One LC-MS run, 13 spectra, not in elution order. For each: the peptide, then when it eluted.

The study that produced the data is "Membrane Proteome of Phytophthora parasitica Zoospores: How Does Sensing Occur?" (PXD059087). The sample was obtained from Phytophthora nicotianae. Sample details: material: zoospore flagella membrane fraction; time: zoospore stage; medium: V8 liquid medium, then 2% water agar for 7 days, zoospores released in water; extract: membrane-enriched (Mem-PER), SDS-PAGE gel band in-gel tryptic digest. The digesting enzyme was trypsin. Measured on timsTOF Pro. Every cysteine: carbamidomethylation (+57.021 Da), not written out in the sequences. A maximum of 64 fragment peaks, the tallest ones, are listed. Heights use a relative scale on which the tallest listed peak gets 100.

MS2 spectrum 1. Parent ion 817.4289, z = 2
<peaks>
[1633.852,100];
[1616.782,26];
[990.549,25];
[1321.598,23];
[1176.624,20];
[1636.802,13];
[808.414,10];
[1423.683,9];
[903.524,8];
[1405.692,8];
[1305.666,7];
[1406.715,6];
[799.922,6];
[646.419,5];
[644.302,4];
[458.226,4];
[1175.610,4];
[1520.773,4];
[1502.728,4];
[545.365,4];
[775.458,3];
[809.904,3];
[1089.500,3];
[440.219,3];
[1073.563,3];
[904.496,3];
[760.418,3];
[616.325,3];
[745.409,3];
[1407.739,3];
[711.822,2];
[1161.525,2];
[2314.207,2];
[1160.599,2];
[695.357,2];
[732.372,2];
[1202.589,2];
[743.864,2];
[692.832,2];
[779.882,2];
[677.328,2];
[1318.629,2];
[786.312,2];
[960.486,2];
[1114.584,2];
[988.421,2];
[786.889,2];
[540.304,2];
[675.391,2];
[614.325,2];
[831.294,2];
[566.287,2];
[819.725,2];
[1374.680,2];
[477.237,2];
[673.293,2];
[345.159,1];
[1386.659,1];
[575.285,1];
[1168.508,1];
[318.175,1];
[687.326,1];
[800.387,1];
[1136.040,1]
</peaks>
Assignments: {"b4-H2O": 440.22, "b4": 458.23, "y5": 545.37, "b5": 644.30, "y6": 646.42, "y12-NH3 2+": 695.36, "y7": 775.46, "parent-H2O 2+": 808.41, "y8": 903.52, "b8": 988.42, "y9": 990.55, "b9": 1089.50, "y10": 1176.62, "b10": 1202.59, "y11": 1305.67, "b12": 1374.68, "y12": 1406.72, "y13-H2O": 1502.73, "y13": 1520.77, "parent": 1633.85}
Matches:
#1 LNTEWSQETLATLK (0.99)
RT (min): 30.8

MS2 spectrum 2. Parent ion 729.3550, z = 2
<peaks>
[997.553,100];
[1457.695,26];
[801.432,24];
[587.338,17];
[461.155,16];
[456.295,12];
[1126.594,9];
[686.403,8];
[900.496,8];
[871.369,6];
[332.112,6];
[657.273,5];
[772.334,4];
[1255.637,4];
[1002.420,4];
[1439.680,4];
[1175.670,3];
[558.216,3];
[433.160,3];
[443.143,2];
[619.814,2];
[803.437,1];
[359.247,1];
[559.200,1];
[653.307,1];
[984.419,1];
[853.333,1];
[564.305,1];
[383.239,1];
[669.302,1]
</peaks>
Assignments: {"b3": 332.11, "y3": 359.25, "a4": 433.16, "b4-H2O": 443.14, "y4": 456.30, "b4": 461.16, "y5": 587.34, "y11-NH3 2+": 619.81, "b6": 657.27, "y6": 686.40, "y7": 801.43, "b8": 871.37, "y8": 900.50, "y9": 997.55, "b9": 1002.42, "y10": 1126.59, "y11": 1255.64, "parent": 1457.70}
Matches:
#1 SDEEPVDVMPAIR (0.99)
RT (min): 29.2

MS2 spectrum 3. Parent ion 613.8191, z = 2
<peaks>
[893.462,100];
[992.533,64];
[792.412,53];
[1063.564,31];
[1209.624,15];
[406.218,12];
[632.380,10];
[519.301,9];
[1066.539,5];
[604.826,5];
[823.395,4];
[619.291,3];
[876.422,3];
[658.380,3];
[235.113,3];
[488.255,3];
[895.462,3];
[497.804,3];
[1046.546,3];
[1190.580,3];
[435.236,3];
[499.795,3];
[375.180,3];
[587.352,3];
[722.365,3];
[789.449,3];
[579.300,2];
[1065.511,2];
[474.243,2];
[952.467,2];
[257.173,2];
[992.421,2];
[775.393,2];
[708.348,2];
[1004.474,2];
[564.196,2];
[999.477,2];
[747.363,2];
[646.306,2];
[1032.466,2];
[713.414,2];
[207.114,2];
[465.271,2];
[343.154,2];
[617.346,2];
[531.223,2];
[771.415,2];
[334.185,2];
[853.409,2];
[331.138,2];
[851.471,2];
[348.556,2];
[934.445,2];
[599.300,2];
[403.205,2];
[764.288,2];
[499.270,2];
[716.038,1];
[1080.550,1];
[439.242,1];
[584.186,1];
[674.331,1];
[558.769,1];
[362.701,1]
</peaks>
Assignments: {"a2": 207.11, "y3": 406.22, "int. VTCL": 474.24, "y8-NH3 2+": 488.26, "y4": 519.30, "y5": 632.38, "b6": 708.35, "y6-NH3": 775.39, "y6": 792.41, "y7-NH3": 876.42, "y7": 893.46, "b8-H2O": 934.45, "b8": 952.47, "y8": 992.53, "y9-NH3": 1046.55, "y9": 1063.56}
Matches:
#1 YAVTCLIMQK (0.99)
RT (min): 28.3

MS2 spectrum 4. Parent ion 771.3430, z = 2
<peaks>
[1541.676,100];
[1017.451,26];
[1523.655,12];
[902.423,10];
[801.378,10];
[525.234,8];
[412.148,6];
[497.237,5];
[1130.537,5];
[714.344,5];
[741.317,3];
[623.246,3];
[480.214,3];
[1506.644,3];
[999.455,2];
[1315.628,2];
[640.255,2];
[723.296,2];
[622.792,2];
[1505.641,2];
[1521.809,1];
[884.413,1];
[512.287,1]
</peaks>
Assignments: {"b4": 412.15, "a5": 497.24, "y4": 512.29, "b5": 525.23, "y11 2+": 622.79, "b6": 640.26, "y6": 714.34, "b7-H2O": 723.30, "b7": 741.32, "y7": 801.38, "y8-H2O": 884.41, "y8": 902.42, "y9-H2O": 999.46, "y9": 1017.45, "y10": 1130.54, "y12": 1315.63, "parent": 1541.68}
Matches:
#1 [Gln->pyro-Glu]-QDANIDTSSDDIHK (0.99)
RT (min): 14.4

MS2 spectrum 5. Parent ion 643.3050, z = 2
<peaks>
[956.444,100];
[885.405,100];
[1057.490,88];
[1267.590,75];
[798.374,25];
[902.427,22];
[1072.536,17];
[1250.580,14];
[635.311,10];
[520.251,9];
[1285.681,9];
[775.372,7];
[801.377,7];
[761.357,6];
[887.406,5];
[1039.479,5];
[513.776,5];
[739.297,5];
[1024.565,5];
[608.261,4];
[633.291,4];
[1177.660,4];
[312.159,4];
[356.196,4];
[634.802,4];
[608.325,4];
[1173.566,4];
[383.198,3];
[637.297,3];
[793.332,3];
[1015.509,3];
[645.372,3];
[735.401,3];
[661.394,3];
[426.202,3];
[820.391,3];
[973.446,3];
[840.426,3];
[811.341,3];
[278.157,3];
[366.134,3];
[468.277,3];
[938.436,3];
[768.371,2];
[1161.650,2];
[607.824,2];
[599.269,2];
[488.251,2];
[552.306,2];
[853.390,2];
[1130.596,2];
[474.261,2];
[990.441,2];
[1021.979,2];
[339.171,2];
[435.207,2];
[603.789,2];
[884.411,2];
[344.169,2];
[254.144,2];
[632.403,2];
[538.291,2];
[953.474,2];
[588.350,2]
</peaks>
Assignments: {"y2": 278.16, "b3-H2O": 312.16, "int. SYD": 366.13, "b4-H2O": 383.20, "y9-H2O 2+": 520.25, "b6-H2O": 633.29, "y5": 635.31, "y6": 798.37, "y7": 885.41, "y8-H2O": 938.44, "y8": 956.44, "b9-H2O": 990.44, "y9-H2O": 1039.48, "y9": 1057.49}
Matches:
#1 DLTASYDLEMK (0.99)
Likely co-fragmented peptide: LTGITTYFADGK (2+), giving y7 801.38, y8 902.43, y9 1015.51, y10 1072.54
RT (min): 28.6

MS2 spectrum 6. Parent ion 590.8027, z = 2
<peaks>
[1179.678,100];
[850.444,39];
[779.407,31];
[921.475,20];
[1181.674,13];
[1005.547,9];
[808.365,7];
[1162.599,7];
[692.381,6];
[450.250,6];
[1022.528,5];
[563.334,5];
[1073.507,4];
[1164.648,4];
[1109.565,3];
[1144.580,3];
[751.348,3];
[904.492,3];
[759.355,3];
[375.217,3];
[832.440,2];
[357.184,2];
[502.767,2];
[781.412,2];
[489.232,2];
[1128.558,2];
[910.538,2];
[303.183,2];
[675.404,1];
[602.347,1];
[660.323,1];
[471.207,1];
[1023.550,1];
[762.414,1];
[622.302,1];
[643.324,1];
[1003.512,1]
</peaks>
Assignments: {"y2": 303.18, "y3": 450.25, "b6": 489.23, "y9-H2O 2+": 502.77, "y4": 563.33, "y5": 692.38, "y6": 779.41, "y7-H2O": 832.44, "y7": 850.44, "y8": 921.48, "y9": 1022.53, "y10": 1109.57}
Matches:
#1 ASTAASEIFQR (0.99)
RT (min): 18.6

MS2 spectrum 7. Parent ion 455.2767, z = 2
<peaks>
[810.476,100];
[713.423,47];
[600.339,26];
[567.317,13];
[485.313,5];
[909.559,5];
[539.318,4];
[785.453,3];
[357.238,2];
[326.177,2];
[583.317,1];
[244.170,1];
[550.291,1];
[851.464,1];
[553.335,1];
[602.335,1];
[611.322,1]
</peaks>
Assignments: {"y2": 244.17, "y4": 485.31, "int. PLDQL": 567.32, "y5-NH3": 583.32, "y5": 600.34, "y6": 713.42, "y7": 810.48}
Matches:
#1 VPLDQLPK (0.99)
RT (min): 19.4

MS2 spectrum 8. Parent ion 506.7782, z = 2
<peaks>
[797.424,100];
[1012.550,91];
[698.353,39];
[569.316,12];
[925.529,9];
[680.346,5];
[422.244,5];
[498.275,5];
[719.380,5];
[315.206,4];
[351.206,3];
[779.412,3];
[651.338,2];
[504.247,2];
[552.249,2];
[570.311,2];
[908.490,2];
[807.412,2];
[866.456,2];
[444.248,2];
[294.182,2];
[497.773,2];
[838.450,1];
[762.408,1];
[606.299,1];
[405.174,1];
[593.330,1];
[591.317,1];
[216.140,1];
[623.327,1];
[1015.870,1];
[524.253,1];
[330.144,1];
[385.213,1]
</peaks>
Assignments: {"b2": 216.14, "y2": 294.18, "b3": 315.21, "y3": 351.21, "y4": 422.24, "b4": 444.25, "parent-H2O 2+": 497.77, "parent-NH3 2+": 498.28, "y5": 569.32, "b5": 591.32, "y6-H2O": 680.35, "y6": 698.35, "b7": 719.38, "y7-H2O": 779.41, "y7": 797.42, "a8": 838.45, "b8": 866.46, "y8-NH3": 908.49, "y8": 925.53, "parent": 1012.55}
Matches:
#1 SKVEFAGFK (0.99)
RT (min): 14.6

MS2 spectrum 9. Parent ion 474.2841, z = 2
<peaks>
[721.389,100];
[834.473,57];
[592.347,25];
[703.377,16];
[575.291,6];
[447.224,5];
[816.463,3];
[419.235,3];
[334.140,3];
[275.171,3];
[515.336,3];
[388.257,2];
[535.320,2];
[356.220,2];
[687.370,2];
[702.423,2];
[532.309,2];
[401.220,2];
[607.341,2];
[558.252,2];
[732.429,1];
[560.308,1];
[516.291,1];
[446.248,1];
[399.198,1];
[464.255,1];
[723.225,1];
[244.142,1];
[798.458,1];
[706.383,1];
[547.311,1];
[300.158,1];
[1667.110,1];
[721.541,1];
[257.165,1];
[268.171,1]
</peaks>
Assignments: {"y2": 275.17, "int. LEG": 300.16, "int. EGF": 334.14, "b3": 356.22, "y3": 388.26, "int. LEGF": 447.22, "y4": 535.32, "b5": 560.31, "y5": 592.35, "y6-H2O": 703.38, "y6": 721.39, "y7-H2O": 816.46, "y7": 834.47}
Matches:
#1 LLEGFIQK (0.99)
RT (min): 26.9

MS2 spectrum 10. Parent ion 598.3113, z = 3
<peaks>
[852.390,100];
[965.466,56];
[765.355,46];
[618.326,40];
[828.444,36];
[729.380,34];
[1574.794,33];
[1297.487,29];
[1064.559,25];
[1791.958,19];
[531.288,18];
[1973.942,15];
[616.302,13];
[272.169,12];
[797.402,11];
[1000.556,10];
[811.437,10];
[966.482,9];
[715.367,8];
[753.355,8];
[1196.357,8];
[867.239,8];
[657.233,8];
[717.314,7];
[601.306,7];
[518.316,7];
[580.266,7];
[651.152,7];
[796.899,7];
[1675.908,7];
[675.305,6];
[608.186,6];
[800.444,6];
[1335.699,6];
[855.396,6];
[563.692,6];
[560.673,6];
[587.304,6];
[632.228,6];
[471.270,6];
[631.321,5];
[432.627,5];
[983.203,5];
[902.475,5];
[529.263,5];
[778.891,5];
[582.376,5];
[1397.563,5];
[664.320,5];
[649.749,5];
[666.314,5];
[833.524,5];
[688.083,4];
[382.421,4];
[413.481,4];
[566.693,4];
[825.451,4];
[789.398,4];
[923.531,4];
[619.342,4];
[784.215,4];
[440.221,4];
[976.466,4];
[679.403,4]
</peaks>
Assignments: {"b4-H2O": 440.22, "y5": 531.29, "y6-NH3": 601.31, "b6": 616.30, "y6": 618.33, "b7": 729.38, "y7": 765.36, "y15 2+": 796.90, "y15 2+ M+1": 797.40, "b8": 828.44, "y8": 852.39, "b9-H2O": 923.53, "y9": 965.47, "y10": 1064.56, "y13": 1335.70, "y15-H2O": 1574.79}
Matches:
#1 SLQETGIVLSM[Oxidation]SDGIAR (0.99)
RT (min): 28.8

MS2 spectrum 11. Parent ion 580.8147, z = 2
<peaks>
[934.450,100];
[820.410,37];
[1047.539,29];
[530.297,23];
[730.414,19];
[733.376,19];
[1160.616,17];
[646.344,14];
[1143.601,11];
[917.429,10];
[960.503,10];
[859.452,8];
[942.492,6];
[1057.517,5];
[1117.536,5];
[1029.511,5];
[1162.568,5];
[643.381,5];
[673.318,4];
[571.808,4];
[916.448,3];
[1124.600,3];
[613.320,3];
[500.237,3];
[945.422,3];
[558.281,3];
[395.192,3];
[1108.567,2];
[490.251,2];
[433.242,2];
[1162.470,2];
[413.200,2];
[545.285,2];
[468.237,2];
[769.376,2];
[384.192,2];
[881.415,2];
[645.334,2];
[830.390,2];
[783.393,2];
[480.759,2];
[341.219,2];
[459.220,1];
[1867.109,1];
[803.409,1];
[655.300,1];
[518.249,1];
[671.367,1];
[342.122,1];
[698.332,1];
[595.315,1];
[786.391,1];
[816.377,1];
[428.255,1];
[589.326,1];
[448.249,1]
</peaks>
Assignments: {"b3": 341.22, "b4": 428.26, "y9-NH3 2+": 459.22, "y4": 490.25, "parent-H2O 2+": 571.81, "y5": 589.33, "a7": 643.38, "y6": 646.34, "b7": 671.37, "y7": 733.38, "b8-NH3": 783.39, "y8": 820.41, "y9-H2O": 916.45, "y9-NH3": 917.43, "y9": 934.45, "y10-H2O": 1029.51, "y10": 1047.54, "parent": 1160.62}
Matches:
#1 ILNSSGVEVDK (0.99)
RT (min): 14.2

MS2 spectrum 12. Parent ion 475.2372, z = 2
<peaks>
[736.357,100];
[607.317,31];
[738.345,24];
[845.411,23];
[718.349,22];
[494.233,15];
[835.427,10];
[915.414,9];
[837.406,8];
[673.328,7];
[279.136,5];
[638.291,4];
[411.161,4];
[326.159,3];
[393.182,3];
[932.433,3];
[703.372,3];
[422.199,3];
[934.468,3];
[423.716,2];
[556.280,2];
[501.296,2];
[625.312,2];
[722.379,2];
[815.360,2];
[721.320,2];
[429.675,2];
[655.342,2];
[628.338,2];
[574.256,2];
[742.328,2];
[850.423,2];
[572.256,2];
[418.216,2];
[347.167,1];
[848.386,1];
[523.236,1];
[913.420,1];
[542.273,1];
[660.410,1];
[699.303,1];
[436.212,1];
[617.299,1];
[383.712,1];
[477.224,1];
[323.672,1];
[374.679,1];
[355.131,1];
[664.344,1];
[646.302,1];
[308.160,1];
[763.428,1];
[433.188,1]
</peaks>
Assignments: {"y3": 393.18, "y7 2+": 418.22, "y4": 494.23, "y5": 607.32, "y6-H2O": 718.35, "y6": 736.36, "y7": 835.43}
Matches:
#1 NVEITMDK (0.99)
RT (min): 13.9

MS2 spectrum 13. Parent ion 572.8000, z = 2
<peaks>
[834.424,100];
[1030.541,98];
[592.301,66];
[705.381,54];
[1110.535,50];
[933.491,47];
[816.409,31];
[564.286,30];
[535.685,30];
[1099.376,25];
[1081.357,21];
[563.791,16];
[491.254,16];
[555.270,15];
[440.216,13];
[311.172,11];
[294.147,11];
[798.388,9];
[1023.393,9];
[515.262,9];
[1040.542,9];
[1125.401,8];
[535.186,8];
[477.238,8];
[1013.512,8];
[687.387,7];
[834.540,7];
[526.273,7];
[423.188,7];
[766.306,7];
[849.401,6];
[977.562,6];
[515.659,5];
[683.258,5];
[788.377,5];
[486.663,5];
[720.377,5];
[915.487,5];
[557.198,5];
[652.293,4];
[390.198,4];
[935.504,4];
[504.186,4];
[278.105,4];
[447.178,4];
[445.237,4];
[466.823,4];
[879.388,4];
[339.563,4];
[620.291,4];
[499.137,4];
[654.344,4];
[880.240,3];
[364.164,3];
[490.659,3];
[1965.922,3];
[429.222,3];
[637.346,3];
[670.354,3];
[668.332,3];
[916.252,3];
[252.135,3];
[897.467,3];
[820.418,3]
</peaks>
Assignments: {"b3-NH3": 294.15, "b3": 311.17, "y3": 390.20, "b4-NH3": 423.19, "b4": 440.22, "y4": 491.25, "parent-H2O 2+": 563.79, "parent-NH3 2+": 564.29, "y5": 592.30, "b6": 654.34, "y6": 705.38, "y7-H2O": 816.41, "y7": 834.42, "y8-H2O": 915.49, "y8": 933.49, "y9-NH3": 1013.51, "y9": 1030.54}
Matches:
#1 NPVELTTENK (0.99)
RT (min): 11.8